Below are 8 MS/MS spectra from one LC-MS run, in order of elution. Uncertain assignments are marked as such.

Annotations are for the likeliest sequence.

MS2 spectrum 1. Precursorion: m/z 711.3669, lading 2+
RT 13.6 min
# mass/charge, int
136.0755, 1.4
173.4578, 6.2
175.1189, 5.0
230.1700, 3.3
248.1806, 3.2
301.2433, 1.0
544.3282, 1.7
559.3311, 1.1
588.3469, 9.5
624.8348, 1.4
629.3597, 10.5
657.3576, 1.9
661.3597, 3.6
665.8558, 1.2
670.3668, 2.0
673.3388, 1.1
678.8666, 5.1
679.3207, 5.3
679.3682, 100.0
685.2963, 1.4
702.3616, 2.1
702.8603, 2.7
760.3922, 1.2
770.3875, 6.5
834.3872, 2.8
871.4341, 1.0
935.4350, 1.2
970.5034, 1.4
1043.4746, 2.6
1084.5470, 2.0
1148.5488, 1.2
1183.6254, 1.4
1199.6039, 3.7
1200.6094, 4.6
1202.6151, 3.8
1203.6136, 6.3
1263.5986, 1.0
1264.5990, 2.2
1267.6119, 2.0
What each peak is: 175.1189 (y1 +R) | 588.3469 (y5) | 760.3922 (y7 +GD) | 834.3872 (b5) | 935.4350 (b6 +T) | 1148.5488 (b8 +VN) | 970.5034 (y8-H2O) | 770.3875 (b5-CH4SO) | 871.4341 (b6-CH4SO) | 1084.5470 (b8-CH4SO) | 679.3682 (p-CH4SO^2) | 702.3616 (p-H2O^2) | 702.8603 (p-NH3^2) | 230.1700 (whole tag)
Top hit: [+229.1629]-GM[+15.9949]K[+100.0160]GDTVNVR [40%]

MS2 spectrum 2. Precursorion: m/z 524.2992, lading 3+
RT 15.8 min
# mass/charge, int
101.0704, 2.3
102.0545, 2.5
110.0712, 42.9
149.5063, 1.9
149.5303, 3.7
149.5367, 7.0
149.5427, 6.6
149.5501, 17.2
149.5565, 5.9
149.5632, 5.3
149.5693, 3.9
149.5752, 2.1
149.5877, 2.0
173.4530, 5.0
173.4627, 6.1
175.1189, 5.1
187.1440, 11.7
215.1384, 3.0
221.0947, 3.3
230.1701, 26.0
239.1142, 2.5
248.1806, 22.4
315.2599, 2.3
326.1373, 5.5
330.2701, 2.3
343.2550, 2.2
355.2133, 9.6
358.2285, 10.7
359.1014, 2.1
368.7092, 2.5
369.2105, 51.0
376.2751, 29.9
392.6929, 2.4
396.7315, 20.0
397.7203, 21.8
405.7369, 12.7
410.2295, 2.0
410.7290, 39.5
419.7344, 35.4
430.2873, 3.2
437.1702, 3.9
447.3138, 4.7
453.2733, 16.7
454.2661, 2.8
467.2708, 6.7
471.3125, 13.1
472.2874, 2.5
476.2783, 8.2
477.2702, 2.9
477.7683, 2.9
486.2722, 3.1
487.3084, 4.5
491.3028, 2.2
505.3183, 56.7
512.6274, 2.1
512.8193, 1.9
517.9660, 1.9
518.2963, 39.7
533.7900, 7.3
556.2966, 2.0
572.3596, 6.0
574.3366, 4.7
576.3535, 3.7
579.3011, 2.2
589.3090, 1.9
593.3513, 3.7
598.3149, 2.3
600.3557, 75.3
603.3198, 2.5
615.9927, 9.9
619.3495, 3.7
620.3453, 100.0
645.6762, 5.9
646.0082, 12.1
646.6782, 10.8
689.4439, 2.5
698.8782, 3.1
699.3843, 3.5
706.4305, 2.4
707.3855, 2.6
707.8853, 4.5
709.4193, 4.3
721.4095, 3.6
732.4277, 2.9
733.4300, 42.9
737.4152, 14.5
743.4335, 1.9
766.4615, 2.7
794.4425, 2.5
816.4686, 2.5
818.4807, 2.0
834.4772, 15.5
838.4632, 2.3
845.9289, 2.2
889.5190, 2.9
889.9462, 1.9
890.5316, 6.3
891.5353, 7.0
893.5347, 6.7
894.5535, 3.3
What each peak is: 376.2751 (y1 +K[+229.1629]) | 505.3183 (y2 +E) | 620.3453 (y3 +N[+0.9840]) | 733.4300 (y4 +L) | 834.4772 (y5 +T) | 486.2722 (y6^2 +H) | 358.2285 (b1 +[+229.1629]-Q) | 471.3125 (b2 +I) | 600.3557 (b3 +E) | 737.4152 (b4 +H) | 369.2105 (b4^2) | 838.4632 (b5 +T) | 419.7344 (b5^2) | 476.2783 (b6^2 +L) | 533.7900 (b7^2 +N[+0.9840]) | 598.3149 (b8^2 +E) | 487.3084 (y2-H2O) | 603.3198 (y3-NH3) | 816.4686 (y5-H2O) | 477.2702 (y6-H2O^2) | 410.7290 (b5-H2O^2) | 467.2708 (b6-H2O^2) | 589.3090 (b8-H2O^2) | 572.3596 (a3) | 709.4193 (a4) | 518.2963 (p-H2O^3) | 187.1440 (internal-TL-CO) | 215.1384 (internal-TL) | 239.1142 (internal-HT) | 101.0704 (imm(Q)) | 102.0545 (imm(E)) | 110.0712 (imm(H)) | 230.1701 (whole tag) | 477.7683 (y6-H2O^2 isotope)
Top hit: [+229.1629]-QIEHTLN[+0.9840]EK[+229.1629] [99%]
Modified residues: a TMT 6/10/11-plex tag on the N-terminus, deamidation on N7 and a TMT 6/10/11-plex tag on K9

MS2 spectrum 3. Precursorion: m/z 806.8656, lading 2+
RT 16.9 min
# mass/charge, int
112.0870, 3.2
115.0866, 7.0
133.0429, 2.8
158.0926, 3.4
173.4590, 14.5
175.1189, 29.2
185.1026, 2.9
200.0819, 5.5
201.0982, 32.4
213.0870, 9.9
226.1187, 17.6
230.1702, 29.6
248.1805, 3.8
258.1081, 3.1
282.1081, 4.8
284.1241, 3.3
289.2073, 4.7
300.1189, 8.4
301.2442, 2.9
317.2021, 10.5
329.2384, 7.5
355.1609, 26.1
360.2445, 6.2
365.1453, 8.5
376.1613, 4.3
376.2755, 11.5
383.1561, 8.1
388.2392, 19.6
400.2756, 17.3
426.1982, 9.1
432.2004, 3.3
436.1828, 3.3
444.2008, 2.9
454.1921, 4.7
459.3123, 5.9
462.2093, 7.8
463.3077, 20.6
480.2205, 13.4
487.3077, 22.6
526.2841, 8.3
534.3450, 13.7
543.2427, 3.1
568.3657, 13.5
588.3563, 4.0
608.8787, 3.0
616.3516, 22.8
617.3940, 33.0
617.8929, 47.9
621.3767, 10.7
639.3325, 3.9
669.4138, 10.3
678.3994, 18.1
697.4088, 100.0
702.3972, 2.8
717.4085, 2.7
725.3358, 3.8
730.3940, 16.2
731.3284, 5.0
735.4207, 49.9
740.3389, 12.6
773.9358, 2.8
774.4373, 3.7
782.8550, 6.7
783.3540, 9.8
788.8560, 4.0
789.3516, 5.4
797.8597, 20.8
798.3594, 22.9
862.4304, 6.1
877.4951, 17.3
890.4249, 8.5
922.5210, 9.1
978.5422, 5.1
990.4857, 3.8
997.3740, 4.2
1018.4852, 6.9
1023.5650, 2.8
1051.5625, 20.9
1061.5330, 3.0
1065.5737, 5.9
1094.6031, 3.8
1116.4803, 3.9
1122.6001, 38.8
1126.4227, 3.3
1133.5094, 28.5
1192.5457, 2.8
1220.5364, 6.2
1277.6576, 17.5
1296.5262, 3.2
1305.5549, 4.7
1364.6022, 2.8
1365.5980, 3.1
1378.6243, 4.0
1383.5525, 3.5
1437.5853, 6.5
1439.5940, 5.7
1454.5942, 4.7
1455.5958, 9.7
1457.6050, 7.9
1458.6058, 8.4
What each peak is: 175.1189 (y1 +R) | 480.2205 (y3 +SW[+31.9898]) | 997.3740 (y7) | 1126.4227 (y8 +E) | 1296.5262 (y10 +AV) | 317.2021 (b1 +[+229.1629]-S) | 388.2392 (b2 +A) | 487.3077 (b3 +V) | 616.3516 (b4 +E) | 730.3940 (b5 +N) | 890.4249 (b6 +C[+57.0215]) | 1018.4852 (b7 +Q) | 1133.5094 (b8 +D) | 1220.5364 (b9 +S) | 158.0926 (y1-NH3) | 376.1613 (y2-NH3) | 462.2093 (y3-H2O) | 1116.4803 (b8-NH3) | 289.2073 (a1) | 360.2445 (a2) | 459.3123 (a3) | 588.3563 (a4) | 702.3972 (a5) | 862.4304 (a6) | 990.4857 (a7) | 1192.5457 (a9) | 797.8597 (p-H2O^2) | 112.0870 (imm(R-NH3)) | 133.0429 (imm(C(cam))) | 230.1702 (whole tag) | 798.3594 (p-H2O^2 isotope)
Top hit: [+229.1629]-SAVENC[+57.0215]QDSW[+31.9898]R [90%]
Modified residues: a TMT 6/10/11-plex tag on the N-terminus, carbamidomethylation on C6 and dioxidation on W10

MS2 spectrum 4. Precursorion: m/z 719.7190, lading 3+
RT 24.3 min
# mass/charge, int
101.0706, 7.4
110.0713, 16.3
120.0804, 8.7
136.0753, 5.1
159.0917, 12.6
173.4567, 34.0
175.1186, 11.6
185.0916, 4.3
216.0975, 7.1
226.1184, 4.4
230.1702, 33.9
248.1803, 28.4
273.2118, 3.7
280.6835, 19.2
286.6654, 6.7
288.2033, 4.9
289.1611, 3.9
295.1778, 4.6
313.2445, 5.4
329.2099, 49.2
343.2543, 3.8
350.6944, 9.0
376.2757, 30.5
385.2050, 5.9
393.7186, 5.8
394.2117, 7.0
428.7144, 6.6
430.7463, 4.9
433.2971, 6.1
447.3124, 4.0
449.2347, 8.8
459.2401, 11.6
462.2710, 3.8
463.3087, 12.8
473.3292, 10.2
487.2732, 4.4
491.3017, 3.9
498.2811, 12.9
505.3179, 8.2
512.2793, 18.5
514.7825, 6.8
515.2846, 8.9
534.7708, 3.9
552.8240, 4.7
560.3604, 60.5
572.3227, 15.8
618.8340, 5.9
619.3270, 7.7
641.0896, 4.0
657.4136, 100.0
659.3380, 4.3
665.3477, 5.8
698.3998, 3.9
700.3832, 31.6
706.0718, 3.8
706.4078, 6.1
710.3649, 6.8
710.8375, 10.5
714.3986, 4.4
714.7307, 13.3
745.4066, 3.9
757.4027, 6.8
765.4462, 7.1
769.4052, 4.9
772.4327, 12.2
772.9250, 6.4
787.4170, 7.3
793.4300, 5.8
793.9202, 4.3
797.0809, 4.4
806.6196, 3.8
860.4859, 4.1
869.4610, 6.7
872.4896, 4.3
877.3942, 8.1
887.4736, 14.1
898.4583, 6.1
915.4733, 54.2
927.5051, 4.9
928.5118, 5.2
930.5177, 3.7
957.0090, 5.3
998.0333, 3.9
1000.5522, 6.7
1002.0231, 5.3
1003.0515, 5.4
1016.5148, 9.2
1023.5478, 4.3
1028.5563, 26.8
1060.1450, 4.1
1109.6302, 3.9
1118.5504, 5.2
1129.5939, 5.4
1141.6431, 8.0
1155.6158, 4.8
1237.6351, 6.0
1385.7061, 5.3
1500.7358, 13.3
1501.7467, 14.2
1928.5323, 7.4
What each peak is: 376.2757 (y1 +K[+229.1629]) | 463.3087 (y2 +S) | 560.3604 (y3 +P) | 280.6835 (y3^2) | 657.4136 (y4 +P) | 329.2099 (y4^2) | 772.4327 (y5 +D) | 887.4736 (y6 +D) | 1016.5148 (y7 +E) | 1129.5939 (y8 +L) | 459.2401 (b2 +[+229.1629]-NN[+0.9840]) | 572.3227 (b3 +L) | 700.3832 (b4 +Q) | 787.4170 (b5 +S) | 915.4733 (b6 +Q) | 1028.5563 (b7 +I) | 1141.6431 (b8 +L) | 1385.7061 (b10 +ED) | 1500.7358 (b11 +D) | 869.4610 (y6-H2O) | 769.4052 (b5-H2O) | 185.0916 (internal-PS) | 216.0975 (internal-QS) | 101.0706 (imm(Q)) | 230.1702 (whole tag) | 1501.7467 (b11 isotope)
Top hit: [+229.1629]-NN[+0.9840]LQSQILEDDPPSK[+229.1629] [55%]; [+229.1629]-N[+0.9840]NLQSQILEDDPPSK[+229.1629] [45%]
The fragments leave the site open.

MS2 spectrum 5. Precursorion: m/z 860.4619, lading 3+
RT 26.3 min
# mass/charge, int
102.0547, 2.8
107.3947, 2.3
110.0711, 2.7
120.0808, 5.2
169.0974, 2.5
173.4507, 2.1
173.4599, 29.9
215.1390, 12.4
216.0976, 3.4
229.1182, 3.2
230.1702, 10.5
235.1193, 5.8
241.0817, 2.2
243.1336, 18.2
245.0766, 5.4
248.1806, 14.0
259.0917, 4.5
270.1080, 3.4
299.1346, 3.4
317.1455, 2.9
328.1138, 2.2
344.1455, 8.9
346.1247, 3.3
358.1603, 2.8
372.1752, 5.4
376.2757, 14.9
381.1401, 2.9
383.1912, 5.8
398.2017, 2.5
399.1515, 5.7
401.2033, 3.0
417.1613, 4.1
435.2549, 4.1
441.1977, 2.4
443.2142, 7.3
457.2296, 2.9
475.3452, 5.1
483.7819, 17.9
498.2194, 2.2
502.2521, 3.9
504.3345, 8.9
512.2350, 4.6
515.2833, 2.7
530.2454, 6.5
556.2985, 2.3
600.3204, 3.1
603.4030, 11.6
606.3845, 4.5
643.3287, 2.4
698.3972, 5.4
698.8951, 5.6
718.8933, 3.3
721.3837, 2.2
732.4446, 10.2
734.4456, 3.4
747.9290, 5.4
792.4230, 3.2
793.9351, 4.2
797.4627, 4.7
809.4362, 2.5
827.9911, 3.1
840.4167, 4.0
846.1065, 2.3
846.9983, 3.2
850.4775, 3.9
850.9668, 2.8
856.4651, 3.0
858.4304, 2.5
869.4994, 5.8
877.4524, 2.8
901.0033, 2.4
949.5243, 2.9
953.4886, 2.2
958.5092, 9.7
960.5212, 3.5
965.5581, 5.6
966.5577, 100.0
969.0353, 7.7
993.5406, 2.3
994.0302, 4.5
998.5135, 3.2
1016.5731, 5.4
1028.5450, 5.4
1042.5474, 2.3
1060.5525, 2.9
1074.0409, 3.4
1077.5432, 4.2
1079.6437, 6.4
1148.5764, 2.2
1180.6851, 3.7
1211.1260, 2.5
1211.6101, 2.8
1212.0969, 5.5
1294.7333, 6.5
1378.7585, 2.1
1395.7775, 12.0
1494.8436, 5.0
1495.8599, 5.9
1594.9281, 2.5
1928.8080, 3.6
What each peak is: 376.2757 (y1 +K[+229.1629]) | 504.3345 (y2 +Q) | 603.4030 (y3 +V) | 732.4446 (y4 +E) | 869.4994 (y5 +H) | 435.2549 (y5^2) | 966.5577 (y6 +P) | 483.7819 (y6^2) | 1079.6437 (y7 +I) | 1180.6851 (y8 +T) | 1294.7333 (y9 +N) | 1395.7775 (y10 +T) | 698.3972 (y10^2) | 1494.8436 (y11 +V) | 747.9290 (y11^2) | 797.4627 (y12^2 +V) | 846.9983 (y13^2 +V) | 969.0353 (y15^2 +DE) | 243.1336 (b2 +IE) | 372.1752 (b3 +E) | 530.2454 (b5 +SA) | 643.3287 (b6 +I) | 949.5243 (y6-NH3) | 1378.7585 (y10-NH3) | 960.5212 (y15-NH3^2) | 1016.5731 (y16-H2O^2) | 441.1977 (b4-H2O) | 512.2350 (b5-H2O) | 215.1390 (a2) | 502.2521 (a5) | 216.0976 (internal-TN) | 229.1182 (internal-ID) | 235.1193 (internal-PH) | 241.0817 (internal-EE-H2O) | 245.0766 (internal-DE) | 259.0917 (internal-EE) | 299.1346 (internal-TNT-H2O) | 317.1455 (internal-TNT) | 328.1138 (internal-EES-H2O) | 344.1455 (internal-DEV) | 346.1247 (internal-EES) | 358.1603 (internal-IDE) | 401.2033 (internal-ESAI) | 417.1613 (internal-EESA) | 443.2142 (internal-DEVV) | 457.2296 (internal-IDEV) | 102.0547 (imm(E)) | 110.0711 (imm(H)) | 230.1702 (whole tag) | 698.8951 (y10^2 isotope) | 1495.8599 (y11 isotope)
Top hit: IEESAIDEVVVTNTIPHEVQK[+229.1629] [99%]
Modified residues: a TMT 6/10/11-plex tag on K21

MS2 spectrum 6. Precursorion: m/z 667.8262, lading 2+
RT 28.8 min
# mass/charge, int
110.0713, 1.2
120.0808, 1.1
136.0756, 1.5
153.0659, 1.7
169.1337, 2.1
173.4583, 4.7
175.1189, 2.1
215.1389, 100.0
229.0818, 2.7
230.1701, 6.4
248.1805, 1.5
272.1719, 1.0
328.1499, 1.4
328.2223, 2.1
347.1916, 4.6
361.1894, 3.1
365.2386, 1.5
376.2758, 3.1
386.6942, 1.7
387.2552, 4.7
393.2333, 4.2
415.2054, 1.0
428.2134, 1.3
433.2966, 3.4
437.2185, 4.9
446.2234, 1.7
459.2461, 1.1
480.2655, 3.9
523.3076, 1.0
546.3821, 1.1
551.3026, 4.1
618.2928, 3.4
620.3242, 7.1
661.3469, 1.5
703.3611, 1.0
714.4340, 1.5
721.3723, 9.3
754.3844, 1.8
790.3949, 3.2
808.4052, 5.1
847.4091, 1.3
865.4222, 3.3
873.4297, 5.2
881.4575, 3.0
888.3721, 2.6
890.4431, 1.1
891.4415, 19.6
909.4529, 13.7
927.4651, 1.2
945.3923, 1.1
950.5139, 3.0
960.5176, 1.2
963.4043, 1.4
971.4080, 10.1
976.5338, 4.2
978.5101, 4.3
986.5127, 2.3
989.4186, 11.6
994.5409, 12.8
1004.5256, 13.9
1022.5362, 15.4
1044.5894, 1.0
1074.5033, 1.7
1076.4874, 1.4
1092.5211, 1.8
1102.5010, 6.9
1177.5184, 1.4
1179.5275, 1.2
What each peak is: 215.1389 (y2 +PV) | 328.2223 (y3 +L) | 393.2333 (b1 +[+229.1629]-Y) | 480.2655 (b2 +S) | 551.3026 (b3 +A) | 620.3242 (b4-H3PO4) | 721.3723 (b5-H3PO4) | 808.4052 (b6-H3PO4) | 888.3721 (b6-H2O) | 909.4529 (b7-H3PO4) | 989.4186 (b7-H2O) | 1022.5362 (b8-H3PO4) | 1102.5010 (b8-H2O) | 365.2386 (a1) | 523.3076 (a3) | 136.0756 (imm(Y)) | 230.1701 (whole tag)
Top hit: [+229.1629]-YSAS[+79.9663]TSTLPV [90%]; [+229.1629]-YSAST[+79.9663]STLPV [10%]
The fragments leave the site open.
Modified residues: a TMT 6/10/11-plex tag on the N-terminus and phosphorylation on S4

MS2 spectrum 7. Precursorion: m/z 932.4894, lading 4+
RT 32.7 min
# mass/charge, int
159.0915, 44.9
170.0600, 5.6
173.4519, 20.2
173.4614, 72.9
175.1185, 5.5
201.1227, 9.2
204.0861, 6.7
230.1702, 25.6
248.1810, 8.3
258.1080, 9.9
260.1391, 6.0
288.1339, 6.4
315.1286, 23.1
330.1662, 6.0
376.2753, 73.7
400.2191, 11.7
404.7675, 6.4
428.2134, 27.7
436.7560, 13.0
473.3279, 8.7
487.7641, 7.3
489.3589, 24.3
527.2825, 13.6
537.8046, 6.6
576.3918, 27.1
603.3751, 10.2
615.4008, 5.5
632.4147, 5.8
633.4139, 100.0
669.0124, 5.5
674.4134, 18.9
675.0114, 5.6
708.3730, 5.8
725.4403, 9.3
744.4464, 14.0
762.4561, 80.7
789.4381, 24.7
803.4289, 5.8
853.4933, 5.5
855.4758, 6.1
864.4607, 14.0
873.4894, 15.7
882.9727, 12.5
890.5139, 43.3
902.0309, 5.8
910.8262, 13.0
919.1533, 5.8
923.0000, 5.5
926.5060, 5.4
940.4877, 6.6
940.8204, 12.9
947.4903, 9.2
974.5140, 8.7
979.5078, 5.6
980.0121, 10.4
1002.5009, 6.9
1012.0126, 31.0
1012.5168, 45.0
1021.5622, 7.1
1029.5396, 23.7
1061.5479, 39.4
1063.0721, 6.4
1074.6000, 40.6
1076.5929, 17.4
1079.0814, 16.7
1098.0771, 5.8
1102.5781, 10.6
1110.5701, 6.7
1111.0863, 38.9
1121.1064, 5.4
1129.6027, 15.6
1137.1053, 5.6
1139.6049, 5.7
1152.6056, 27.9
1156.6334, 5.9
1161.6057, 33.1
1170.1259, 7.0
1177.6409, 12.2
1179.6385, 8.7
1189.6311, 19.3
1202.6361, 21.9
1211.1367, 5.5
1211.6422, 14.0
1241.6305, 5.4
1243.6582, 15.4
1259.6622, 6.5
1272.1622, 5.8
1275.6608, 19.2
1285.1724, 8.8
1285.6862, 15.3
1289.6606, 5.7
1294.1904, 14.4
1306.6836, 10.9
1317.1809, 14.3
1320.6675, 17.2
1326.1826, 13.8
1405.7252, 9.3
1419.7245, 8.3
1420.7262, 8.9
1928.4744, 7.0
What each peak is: 376.2753 (y1 +K[+229.1629]) | 489.3589 (y2 +L) | 576.3918 (y3 +S) | 633.4139 (y4 +G) | 762.4561 (y5 +E) | 890.5139 (y6 +Q) | 1076.5929 (y7 +W) | 1177.6409 (y8 +T) | 1306.6836 (y9 +E) | 603.3751 (b3 +[+229.1629]-M[+15.9949]LL) | 674.4134 (b4 +A) | 789.4381 (b5 +D) | 974.5140 (b7 +QG) | 1102.5781 (b8 +Q) | 882.9727 (b11^2 +SW[+31.9898]K[+229.1629]) | 947.4903 (b12^2 +E) | 1012.0126 (b13^2 +E) | 1061.5479 (b14^2 +V) | 1111.0863 (b15^2 +V) | 1161.6057 (b16^2 +T) | 1211.1367 (b17^2 +V) | 1275.6608 (b18^2 +E) | 1326.1826 (b19^2 +T) | 615.4008 (y4-H2O) | 744.4464 (y5-H2O) | 873.4894 (y6-NH3) | 436.7560 (y6-H2O^2) | 1289.6606 (y9-NH3) | 725.4403 (b5-CH4SO) | 853.4933 (b6-CH4SO) | 1152.6056 (b16-H2O^2) | 1202.6361 (b17-NH3^2) | 1317.1809 (b19-H2O^2) | 201.1227 (internal-VT) | 258.1080 (internal-QE) | 260.1391 (internal-TW-CO) | 288.1339 (internal-TW) | 315.1286 (internal-ADQ) | 330.1662 (internal-TVE) | 428.2134 (internal-LADQ) | 159.0915 (imm(W)) | 230.1702 (whole tag) | 1012.5168 (b13^2 isotope) | 1211.6422 (b17^2 isotope)
Top hit: [+229.1629]-M[+15.9949]LLADQGQSW[+31.9898]K[+229.1629]EEVVTVETWQEGSLK[+229.1629] [85%]
Modified residues: a TMT 6/10/11-plex tag on the N-terminus, oxidation on M1, dioxidation on W10, a TMT 6/10/11-plex tag on K11 and a TMT 6/10/11-plex tag on K26

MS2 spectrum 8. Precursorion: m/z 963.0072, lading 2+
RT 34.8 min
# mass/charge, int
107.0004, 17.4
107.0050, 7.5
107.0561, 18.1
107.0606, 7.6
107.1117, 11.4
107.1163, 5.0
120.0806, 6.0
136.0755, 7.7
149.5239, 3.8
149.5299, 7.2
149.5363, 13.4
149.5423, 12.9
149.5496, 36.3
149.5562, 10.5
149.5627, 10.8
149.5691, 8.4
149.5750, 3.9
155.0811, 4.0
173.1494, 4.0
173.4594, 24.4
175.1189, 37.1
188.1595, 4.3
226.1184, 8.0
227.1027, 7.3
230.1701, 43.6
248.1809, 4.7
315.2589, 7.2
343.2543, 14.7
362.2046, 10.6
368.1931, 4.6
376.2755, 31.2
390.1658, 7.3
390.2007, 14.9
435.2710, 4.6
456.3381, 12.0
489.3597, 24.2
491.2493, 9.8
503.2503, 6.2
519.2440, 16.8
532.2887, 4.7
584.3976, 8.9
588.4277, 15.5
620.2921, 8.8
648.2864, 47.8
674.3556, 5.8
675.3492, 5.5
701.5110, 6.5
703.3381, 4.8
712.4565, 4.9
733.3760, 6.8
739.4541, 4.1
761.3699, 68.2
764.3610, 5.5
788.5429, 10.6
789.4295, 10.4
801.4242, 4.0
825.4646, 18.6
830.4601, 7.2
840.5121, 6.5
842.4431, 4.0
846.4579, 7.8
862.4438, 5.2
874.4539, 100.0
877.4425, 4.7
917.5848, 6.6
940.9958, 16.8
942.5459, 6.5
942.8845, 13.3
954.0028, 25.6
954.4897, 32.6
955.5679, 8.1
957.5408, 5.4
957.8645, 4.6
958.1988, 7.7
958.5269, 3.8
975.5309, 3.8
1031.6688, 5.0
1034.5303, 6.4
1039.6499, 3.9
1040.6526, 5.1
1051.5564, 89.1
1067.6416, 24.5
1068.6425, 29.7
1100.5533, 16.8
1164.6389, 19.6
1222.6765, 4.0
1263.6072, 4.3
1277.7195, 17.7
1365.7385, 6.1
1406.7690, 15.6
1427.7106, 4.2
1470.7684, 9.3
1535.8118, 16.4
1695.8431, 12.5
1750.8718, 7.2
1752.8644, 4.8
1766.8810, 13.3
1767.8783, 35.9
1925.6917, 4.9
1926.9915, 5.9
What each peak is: 175.1189 (y1 +R) | 435.2710 (y3 +FI) | 825.4646 (y6 +YLN) | 1051.5564 (y8 +PE) | 1164.6389 (y9 +I) | 1277.7195 (y10 +L) | 1406.7690 (y11 +E) | 1535.8118 (y12 +E) | 390.2007 (b1 +[+229.1629]-C[+57.0215]) | 519.2440 (b2 +E) | 648.2864 (b3 +E) | 761.3699 (b4 +L) | 874.4539 (b5 +I) | 1100.5533 (b7 +PE) | 1263.6072 (b8 +Y) | 532.2887 (y4-NH3) | 1034.5303 (y8-NH3) | 362.2046 (a1) | 491.2493 (a2) | 620.2921 (a3) | 733.3760 (a4) | 846.4579 (a5) | 954.0028 (p-H2O^2) | 227.1027 (internal-PE) | 390.1658 (internal-PEY) | 503.2503 (internal-IPEY) | 764.3610 (internal-PEYLNF) | 120.0806 (imm(F)) | 136.0755 (imm(Y)) | 230.1701 (whole tag)
Top hit: [+229.1629]-C[+57.0215]EELIPEYLNFIR [99%]
Modified residues: a TMT 6/10/11-plex tag on the N-terminus and carbamidomethylation on C1

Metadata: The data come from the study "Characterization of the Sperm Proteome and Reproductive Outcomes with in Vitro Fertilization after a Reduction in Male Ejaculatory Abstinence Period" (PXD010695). The material is from Homo sapiens. The sample: material: sperm from semen; clinical group: normal. Digestion of the proteins employed trypsin. Run on Orbitrap Fusion, fragmented with HCD.